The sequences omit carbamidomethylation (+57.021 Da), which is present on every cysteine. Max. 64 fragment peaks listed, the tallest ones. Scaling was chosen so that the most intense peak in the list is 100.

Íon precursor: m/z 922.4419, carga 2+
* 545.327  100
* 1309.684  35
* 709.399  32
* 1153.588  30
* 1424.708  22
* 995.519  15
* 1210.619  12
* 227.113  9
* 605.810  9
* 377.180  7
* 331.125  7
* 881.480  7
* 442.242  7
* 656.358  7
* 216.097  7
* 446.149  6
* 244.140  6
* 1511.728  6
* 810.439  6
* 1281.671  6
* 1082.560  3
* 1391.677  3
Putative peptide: SRPTPAVTANSAGVDSQDA 99%
PTMs: none
Chemical formula: C74H122N24O31
Precursor mass error: -0.8 ppm
Bond coverage: 12 of 18
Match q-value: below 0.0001
Protein's organism: Pseudomonas putida
Order not fixed by the main ion series: S1-R2, P3-T4, P5-V7, Q17-A19
Marked peaks:
| m/z | ion |
|---|---|
| 216.097 | int. SQ |
| 227.113 | b2-NH3 |
| 244.140 | b2 |
| 331.125 | int. DSQ |
| 442.242 | b4 |
| 446.149 | int. DSQD |
| 605.810 | b13++ |
| 709.399 | b7 |
| 810.439 | b8 |
| 881.480 | b9 |
| 995.519 | b10 |
| 1082.560 | b11 |
| 1153.588 | b12 |
| 1210.619 | b13 |
| 1309.684 | b14 |
| 1424.708 | b15 |
| 1511.728 | b16 |

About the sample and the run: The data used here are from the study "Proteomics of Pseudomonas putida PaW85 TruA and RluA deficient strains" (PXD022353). Sample from Pseudomonas putida KT2440. Cleaved with trypsin. Instrument for these spectra: LTQ Orbitrap XL.